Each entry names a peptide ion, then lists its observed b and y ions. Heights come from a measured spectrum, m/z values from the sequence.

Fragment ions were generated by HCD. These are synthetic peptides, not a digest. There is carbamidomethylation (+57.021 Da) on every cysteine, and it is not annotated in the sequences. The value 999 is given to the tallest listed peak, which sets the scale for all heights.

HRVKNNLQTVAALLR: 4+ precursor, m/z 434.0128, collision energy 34
175.119 250 y1
272.184 20 y5^2
288.203 170 y2
294.167 70 b2
318.190 10 b5^2
330.858 10 b8^3
364.540 20 b9^3
375.212 80 b6^2
393.236 30 b3
401.287 270 y3
431.754 140 b7^2
472.324 430 y4
495.783 130 b8^2
521.331 10 b4
543.361 999 y5
546.307 150 b9^2
595.841 20 b10^2
631.360 10 b11^2
642.430 70 y6
743.477 50 y7
749.417 20 b6
862.501 20 b7

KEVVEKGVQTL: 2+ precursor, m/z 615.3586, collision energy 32
132.102 245 y1
233.150 856 y2
258.145 428 b2
357.213 653 b3
361.208 184 y3
435.258 82 b8^2
456.282 469 b4
499.287 265 b9^2
517.298 41 y5
549.811 367 b10^2
585.324 428 b5
645.393 428 y6
713.419 265 b6
770.441 143 b7
774.436 530 y7
869.509 551 b8
873.504 714 y8
972.572 999 y9
997.568 510 b9
1098.615 41 b10
1101.615 653 y10

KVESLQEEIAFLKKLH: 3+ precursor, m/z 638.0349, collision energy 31
156.077 999 y1
228.171 114 b2
263.179 11 y4^2
269.161 204 y2
319.721 57 y5^2
343.198 45 b6^2
357.213 125 b3
393.255 204 y6^2
397.256 238 y3
407.719 68 b7^2
428.774 216 y7^2
444.245 34 b4
472.240 148 b8^2
485.316 114 y8^2
525.351 295 y4
528.782 34 b9^2
549.837 45 y9^2
557.329 136 b5
564.301 23 b10^2
614.358 45 y10^2
678.388 68 y11^2
685.388 136 b6
734.930 57 y12^2
778.446 148 y13^2
785.503 295 y6
814.430 170 b7
822.472 57 b14^2
842.967 420 y14^2
856.540 329 y7
879.014 102 b15^2
892.501 227 y15^2
943.473 318 b8
969.624 79 y8
1056.557 79 b9
1098.667 45 y9
1127.594 79 b10
1227.710 45 y10
1274.663 34 b11
1355.768 11 y11
1387.747 23 b12

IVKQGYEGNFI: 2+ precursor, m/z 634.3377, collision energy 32
132.102 400 y1
213.160 599 b2
279.170 999 y2
341.255 90 b3
393.213 30 y3
409.724 20 b7^2
438.235 40 b8^2
469.313 430 b4
495.256 110 b9^2
526.335 100 b5
568.790 120 b10^2
579.277 70 y5
689.398 140 b6
799.362 30 y7
818.441 180 b7
875.462 180 b8
927.421 60 y8
989.505 949 b9
1055.516 799 y9
1136.573 120 b10
1154.584 160 y10